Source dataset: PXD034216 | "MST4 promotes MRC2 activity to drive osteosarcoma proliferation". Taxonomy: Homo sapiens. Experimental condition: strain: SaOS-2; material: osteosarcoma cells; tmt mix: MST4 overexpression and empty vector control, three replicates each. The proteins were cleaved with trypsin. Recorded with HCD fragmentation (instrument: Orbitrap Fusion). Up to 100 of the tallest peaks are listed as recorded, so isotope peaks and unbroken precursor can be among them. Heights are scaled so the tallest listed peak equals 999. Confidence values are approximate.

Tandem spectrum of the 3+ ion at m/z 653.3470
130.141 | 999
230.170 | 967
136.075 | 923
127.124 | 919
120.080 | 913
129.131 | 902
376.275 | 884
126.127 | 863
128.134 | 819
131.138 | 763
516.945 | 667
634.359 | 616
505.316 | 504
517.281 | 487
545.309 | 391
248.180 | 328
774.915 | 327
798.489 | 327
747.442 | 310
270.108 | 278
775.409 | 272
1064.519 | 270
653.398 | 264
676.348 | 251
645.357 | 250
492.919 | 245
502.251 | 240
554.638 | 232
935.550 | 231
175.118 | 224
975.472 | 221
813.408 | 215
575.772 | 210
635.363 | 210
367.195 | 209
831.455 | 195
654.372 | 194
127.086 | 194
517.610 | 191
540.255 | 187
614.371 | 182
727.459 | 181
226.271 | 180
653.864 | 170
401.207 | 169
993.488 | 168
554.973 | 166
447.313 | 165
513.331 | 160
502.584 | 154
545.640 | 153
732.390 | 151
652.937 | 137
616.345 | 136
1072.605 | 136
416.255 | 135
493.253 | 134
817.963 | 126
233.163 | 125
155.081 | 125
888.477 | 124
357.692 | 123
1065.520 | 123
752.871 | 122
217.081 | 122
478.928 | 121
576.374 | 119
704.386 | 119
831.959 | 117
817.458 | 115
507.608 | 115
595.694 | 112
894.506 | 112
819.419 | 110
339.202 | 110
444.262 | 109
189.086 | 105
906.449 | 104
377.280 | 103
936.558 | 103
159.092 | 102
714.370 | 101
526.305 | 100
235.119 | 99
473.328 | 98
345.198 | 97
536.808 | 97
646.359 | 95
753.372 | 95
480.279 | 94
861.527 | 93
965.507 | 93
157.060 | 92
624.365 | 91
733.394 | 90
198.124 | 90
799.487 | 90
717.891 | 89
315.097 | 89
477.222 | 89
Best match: [TMT6plex]-WTQSSSSAFLEEK[TMT6plex]
Posterior probability: 99%
Could also be: none in contention
Explained intensity: 48%
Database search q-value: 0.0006
From protein: Sacsin (SACS, Q9NZJ4)
Taxon: Homo sapiens
Peak identities:
120.080  F immonium
126.127  reporter
127.124  reporter
128.134  reporter
129.131  reporter
130.141  reporter
131.138  reporter
159.092  W immonium
230.170  whole tag
376.275  y1
377.280  y1 13C
505.316  y2
616.345  y3-H2O
634.359  y3
635.363  y3 13C
645.357  b3
646.359  b3 13C
704.386  a4
714.370  b4-H2O
732.390  b4
733.394  b4 13C
747.442  y4
819.419  b5
894.506  y5
906.449  b6
975.472  b7-H2O
993.488  b7
1064.519  b8
1065.520  b8 13C